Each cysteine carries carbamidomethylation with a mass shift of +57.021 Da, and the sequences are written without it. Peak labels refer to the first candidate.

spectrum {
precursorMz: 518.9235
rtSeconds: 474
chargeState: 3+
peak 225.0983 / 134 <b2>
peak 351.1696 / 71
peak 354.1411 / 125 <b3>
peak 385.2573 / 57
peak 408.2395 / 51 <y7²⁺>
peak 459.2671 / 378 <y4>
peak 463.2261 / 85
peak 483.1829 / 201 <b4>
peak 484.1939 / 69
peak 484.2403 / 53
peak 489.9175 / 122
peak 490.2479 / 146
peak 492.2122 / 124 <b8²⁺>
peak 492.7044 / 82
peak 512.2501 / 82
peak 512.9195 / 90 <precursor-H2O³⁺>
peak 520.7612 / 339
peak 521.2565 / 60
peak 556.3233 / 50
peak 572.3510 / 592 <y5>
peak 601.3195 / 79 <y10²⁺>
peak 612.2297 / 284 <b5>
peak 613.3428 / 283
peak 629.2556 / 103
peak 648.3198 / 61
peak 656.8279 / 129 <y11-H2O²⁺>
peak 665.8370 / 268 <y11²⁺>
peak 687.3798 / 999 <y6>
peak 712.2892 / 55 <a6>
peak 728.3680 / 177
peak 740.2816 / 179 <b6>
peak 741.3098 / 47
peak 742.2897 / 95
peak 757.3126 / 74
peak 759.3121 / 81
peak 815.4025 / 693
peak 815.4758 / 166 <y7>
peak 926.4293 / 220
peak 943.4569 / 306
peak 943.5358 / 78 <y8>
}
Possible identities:
  SHEEEQKDLGQVR, 99%
Mods: none; Precursor error: +3.4 ppm; Precursor neutral mass: 1553.749 Da

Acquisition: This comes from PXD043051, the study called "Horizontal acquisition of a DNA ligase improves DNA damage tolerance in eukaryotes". Source organism: Adineta vaga. Conditions of this sample: material: whole animal soluble protein extract. The proteins were cleaved with trypsin. What were the spectra measured on? timsTOF Pro.